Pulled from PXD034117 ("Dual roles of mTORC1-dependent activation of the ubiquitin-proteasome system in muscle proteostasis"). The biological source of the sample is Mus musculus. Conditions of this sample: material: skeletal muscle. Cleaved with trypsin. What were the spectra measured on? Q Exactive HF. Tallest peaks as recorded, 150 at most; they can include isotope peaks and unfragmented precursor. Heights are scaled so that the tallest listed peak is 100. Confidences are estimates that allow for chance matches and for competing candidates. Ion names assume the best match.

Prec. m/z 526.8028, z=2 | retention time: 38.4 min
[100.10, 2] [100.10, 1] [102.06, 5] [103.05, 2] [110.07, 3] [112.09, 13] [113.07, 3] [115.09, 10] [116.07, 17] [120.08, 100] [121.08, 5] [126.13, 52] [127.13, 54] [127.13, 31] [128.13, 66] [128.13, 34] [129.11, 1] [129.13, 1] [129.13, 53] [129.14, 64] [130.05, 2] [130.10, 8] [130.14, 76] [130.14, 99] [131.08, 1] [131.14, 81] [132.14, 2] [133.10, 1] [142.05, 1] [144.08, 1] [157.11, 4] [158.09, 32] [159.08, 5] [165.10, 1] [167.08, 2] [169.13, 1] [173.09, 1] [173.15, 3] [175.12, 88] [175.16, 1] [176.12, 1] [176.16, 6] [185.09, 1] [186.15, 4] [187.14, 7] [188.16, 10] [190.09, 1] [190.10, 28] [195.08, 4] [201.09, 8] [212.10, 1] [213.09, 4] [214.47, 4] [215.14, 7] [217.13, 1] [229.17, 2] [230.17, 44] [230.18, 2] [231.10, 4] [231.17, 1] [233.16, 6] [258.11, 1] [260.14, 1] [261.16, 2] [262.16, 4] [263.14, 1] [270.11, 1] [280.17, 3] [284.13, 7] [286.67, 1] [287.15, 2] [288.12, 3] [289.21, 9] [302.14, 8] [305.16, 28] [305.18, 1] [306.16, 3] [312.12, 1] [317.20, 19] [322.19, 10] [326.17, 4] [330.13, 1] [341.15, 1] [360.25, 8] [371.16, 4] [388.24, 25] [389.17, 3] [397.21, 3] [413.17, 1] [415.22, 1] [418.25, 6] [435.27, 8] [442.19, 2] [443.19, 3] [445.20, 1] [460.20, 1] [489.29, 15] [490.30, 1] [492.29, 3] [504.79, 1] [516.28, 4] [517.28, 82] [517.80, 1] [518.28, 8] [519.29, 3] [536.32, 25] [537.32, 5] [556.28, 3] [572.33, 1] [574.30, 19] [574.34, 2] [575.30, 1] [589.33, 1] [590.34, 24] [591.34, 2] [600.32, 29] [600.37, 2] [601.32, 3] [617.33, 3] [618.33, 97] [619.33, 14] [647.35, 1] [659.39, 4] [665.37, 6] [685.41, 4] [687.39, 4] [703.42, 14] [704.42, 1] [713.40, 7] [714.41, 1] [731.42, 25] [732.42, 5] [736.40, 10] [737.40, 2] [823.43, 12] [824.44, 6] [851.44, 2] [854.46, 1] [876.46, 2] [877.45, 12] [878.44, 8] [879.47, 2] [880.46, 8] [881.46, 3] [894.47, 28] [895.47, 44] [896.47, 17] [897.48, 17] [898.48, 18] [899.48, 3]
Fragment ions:
  102.06 imm. E
  112.09 imm. R-NH3
  120.08 imm. F
  121.08 imm. F 13C
  126.13 tag reporter
  127.13 tag reporter
  127.13 tag reporter
  128.13 tag reporter
  128.13 tag reporter
  129.11 imm. R
  129.13 tag reporter
  129.13 tag reporter
  129.14 tag reporter
  130.14 tag reporter
  130.14 tag reporter
  131.14 tag reporter
  132.14 tag reporter 13C
  157.11 y1-H2O+
  158.09 y1-NH3+
  173.09 int. AE-CO
  175.12 y1+
  176.12 y1+ 13C
  187.14 int. TL-CO
  201.09 int. AE
  213.09 int. ET-H2O
  215.14 int. TL
  230.17 intact tag
  231.10 int. ET
  231.17 intact tag 13C
  233.16 int. LF-CO
  261.16 int. LF
  284.13 int. AET-H2O
  289.21 a1+
  302.14 int. AET
  305.16 y2-NH3+
  306.16 y2-NH3+ 13C
  317.20 b1+
  322.19 y2+
  360.25 a2+
  388.24 b2+
  415.22 int. AETL
  418.25 y3-NH3+
  435.27 y3+
  489.29 a3+
  517.28 b3+
  517.80 prec-H2O++
  518.28 b3+ 13C
  519.29 y4-NH3+
  536.32 y4+
  537.32 y4+ 13C
  590.34 a4+
  591.34 a4+ 13C
  600.32 b4-H2O+
  601.32 b4-H2O+ 13C
  618.33 b4+
  619.33 b4+ 13C
  647.35 y5-H2O+
  665.37 y5+
  703.42 a5+
  704.42 a5+ 13C
  713.40 b5-H2O+
  714.41 b5-H2O+ 13C
  731.42 b5+
  732.42 b5+ 13C
  736.40 y6+
  737.40 y6+ 13C
Peptide call: (+229.16)-SAETLFR (firm, 99%)
Mods: a TMT 6/10/11-plex tag on the N-terminus
Molecular formula: C44[13C]4H78N11[15N]O14
Precursor mass error: +4.3 ppm
Matched intensity: 78%
Cleavages seen: 6 of 6
Taxon: Mus musculus
Neutral mass: 1051.591 Da